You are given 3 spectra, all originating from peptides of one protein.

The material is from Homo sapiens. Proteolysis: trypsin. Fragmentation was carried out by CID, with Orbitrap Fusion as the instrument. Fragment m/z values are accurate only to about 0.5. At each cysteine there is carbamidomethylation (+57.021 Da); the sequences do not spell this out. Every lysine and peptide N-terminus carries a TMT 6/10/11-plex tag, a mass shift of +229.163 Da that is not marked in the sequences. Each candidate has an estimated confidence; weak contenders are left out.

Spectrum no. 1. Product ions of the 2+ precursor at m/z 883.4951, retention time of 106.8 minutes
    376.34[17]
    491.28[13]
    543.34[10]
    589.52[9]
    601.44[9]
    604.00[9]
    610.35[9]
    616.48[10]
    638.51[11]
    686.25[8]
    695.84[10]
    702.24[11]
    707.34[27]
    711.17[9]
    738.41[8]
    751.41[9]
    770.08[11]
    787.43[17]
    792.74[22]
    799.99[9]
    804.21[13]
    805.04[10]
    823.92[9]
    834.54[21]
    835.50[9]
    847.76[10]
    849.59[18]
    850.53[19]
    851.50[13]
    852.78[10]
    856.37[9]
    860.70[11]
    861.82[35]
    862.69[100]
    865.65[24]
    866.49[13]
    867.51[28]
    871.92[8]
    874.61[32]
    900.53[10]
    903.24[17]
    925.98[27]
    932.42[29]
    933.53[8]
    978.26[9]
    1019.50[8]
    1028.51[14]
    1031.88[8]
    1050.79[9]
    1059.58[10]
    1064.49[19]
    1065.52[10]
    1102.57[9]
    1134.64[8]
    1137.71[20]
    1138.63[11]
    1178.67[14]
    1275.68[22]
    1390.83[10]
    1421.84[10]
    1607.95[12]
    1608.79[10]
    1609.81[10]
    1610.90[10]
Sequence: DGNITGIQQFSK
Match probability: 99%
Fragment annotation: 376.34 -> y(1), 610.35 -> y(3), 738.41 -> y(4), 866.49 -> y(5), 1137.71 -> y(8), 1421.84 -> y(11), 787.43 -> b(6), 900.53 -> b(7), 1028.51 -> b(8), 1390.83 -> b(11), 601.44 -> a(4), 1275.68 -> a(10), 874.61 -> precursor-18^2+

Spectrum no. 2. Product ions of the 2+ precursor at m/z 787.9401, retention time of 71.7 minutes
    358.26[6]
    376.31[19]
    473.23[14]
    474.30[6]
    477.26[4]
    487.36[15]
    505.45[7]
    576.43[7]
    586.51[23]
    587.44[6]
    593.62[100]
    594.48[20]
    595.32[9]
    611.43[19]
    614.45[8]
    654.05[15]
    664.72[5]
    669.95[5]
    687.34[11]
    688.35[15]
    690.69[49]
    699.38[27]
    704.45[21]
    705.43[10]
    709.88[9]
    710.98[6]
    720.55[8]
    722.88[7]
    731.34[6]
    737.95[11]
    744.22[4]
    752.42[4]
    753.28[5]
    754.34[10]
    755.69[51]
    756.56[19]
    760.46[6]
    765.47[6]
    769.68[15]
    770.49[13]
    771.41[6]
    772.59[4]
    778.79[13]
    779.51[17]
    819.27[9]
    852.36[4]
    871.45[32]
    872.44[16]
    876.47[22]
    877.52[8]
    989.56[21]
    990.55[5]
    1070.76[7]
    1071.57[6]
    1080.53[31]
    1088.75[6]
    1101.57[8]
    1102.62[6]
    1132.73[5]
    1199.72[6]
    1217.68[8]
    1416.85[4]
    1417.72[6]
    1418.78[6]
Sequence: QEVIGDQAEK
Match probability: 99%
Fragment annotation: 376.31 -> y(1), 505.45 -> y(2), 576.43 -> y(3), 704.45 -> y(4), 876.47 -> y(6), 989.56 -> y(7), 1088.75 -> y(8), 1217.68 -> y(9), 586.51 -> b(3), 699.38 -> b(4), 871.45 -> b(6), 687.34 -> y(4)-17, 487.36 -> b(2) or y(2)-18, 778.79 -> precursor-18^2+, 587.44 -> b(3) iso1, 705.43 -> y(4) iso1, 872.44 -> b(6) iso1, 877.52 -> y(6) iso1, 990.55 -> y(7) iso1

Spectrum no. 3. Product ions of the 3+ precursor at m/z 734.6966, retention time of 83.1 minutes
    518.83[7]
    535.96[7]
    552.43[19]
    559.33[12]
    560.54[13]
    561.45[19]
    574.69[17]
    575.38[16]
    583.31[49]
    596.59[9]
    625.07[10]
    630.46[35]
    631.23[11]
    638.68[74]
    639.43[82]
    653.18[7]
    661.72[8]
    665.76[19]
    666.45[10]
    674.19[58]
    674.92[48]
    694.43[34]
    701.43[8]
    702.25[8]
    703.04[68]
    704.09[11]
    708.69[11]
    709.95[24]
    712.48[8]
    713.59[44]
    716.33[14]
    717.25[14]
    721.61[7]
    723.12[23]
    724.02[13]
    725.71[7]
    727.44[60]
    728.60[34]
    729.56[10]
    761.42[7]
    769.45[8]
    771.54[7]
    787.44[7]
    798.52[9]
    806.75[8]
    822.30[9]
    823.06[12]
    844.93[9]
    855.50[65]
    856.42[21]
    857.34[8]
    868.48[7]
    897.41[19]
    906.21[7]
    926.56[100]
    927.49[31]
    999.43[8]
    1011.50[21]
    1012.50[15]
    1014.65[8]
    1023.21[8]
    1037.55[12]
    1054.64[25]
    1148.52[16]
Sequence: MNYMQNHQAGAPAPSLSR
Match probability: 99%
Fragment annotation: 559.33 -> y(5), 630.46 -> y(6), 727.44 -> y(7), 798.52 -> y(8), 855.50 -> y(9), 926.56 -> y(10), 1054.64 -> y(11), 596.59 -> y(12)^2+, 769.45 -> b(4), 897.41 -> b(5), 1011.50 -> b(6), 1148.52 -> b(7), 674.19 -> b(9)^2+, 703.04 -> b(10)^2+, 1014.65 -> b(17)^2+, 1037.55 -> y(11)-17, 518.83 -> y(11)-18^2+, 728.60 -> y(7) iso1, 856.42 -> y(9) iso1, 927.49 -> y(10) iso1, 1012.50 -> b(6) iso1

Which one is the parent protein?
Chromodomain-helicase-DNA-binding protein 8 (CHD8, Q9HCK8).